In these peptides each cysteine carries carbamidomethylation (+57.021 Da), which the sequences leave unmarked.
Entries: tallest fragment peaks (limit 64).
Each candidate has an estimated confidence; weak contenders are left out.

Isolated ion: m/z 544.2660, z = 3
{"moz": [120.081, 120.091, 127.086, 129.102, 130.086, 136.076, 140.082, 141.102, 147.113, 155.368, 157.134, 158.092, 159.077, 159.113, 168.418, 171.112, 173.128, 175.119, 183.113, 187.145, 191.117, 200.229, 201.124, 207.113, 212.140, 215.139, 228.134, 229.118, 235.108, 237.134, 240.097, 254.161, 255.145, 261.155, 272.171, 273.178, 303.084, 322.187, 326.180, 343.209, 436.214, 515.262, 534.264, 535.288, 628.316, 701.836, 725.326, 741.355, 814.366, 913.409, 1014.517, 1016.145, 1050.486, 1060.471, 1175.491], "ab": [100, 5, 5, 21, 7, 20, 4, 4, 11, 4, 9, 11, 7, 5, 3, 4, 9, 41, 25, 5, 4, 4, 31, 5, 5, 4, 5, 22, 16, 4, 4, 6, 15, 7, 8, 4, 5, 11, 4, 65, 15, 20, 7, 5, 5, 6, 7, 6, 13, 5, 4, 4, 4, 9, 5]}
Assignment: LDFSTPRPSN(deam)GDAPR
ID confidence: high
PTMs: deamidation on N10
Elemental formula: C69H107N21O25
Calculated mass: 1629.7747 Da
Backbone bonds with an ion: 7 of 14
Protein: RRM domain-containing protein (KXV57_002682, A0A9P8NPC4)
Residues: 481-495
Residues whose order the peaks leave open: L1-D2, F3-T5, P6-R7, P8-N10, G11-D12
Marked peaks:
* 120.081 = Imm-F
* 343.209 = y3
* 175.119 = y1
* 201.124 = a2
* 229.118 = b2
* 515.262 = y5
* 235.108 = internal-FS
* 255.145 = y2-NH3
* 814.366 = y8
* 158.092 = y1-NH3
* 272.171 = y2
* 534.264 = y10++
* 254.161 = y2-H2O
* 701.836 = y13++
* 207.113 = internal-FS-CO
* 326.180 = y3-NH3
* 1050.486 = y10-NH3

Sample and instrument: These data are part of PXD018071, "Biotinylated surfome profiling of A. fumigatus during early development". The sample originates from Aspergillus fumigatus CEA10. Sample conditions: strain: CEA10; extract: SDS buffer extract. Peptides were produced with trypsin as the protease. The instrument used was Q Exactive HF.